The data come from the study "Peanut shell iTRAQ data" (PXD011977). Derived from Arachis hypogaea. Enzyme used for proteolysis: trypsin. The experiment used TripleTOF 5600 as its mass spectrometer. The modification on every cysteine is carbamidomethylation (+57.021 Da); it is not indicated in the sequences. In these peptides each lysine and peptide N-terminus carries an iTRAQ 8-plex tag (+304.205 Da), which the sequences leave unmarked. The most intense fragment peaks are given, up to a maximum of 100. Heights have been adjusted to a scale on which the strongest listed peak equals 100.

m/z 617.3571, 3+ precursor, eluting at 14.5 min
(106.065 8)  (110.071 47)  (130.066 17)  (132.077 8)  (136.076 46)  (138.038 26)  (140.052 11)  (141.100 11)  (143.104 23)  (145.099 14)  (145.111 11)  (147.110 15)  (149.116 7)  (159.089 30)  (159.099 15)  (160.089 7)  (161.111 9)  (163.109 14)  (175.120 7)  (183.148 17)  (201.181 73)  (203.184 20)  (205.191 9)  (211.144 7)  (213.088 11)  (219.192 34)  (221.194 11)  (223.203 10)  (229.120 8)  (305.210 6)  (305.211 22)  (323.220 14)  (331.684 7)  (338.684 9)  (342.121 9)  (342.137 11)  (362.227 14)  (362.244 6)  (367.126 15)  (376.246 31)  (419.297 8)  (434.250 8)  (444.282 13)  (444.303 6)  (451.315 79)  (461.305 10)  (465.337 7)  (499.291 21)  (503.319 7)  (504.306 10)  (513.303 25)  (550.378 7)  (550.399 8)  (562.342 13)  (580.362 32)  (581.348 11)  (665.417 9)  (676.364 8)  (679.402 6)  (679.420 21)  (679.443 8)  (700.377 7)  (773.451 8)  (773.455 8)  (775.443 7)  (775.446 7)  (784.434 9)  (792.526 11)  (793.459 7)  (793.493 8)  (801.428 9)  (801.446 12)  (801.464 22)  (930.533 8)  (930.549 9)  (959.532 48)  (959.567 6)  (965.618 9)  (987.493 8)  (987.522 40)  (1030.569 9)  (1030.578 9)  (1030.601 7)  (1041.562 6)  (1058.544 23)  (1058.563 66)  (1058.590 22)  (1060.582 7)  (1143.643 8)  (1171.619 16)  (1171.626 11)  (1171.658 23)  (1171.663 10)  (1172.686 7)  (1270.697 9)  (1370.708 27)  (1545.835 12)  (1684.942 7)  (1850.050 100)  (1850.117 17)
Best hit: RPENWALVEK
Certainty: high, 99%
Mass error: -9.5 ppm
Matched intensity: 35%
Bond coverage: 7 of 9
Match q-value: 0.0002
Measured neutral mass: 1849.049 Da
Fragment assignments:
  159.089 imm W
  305.211 whole tag
  451.315 y_1+
  461.305 b_1+
  562.342 y_2-H2O+
  580.362 y_2+
  679.420 y_3+
  700.377 b_9++
  773.451 a_4+
  784.434 b_4-NH3+
  792.526 y_4+
  801.446 b_4+
  959.532 a_5+
  987.522 b_5+
  1030.569 a_6+
  1041.562 b_6-NH3+
  1058.563 b_6+
  1143.643 a_7+
  1171.658 b_7+
  1270.697 b_8+
  1850.050 prec+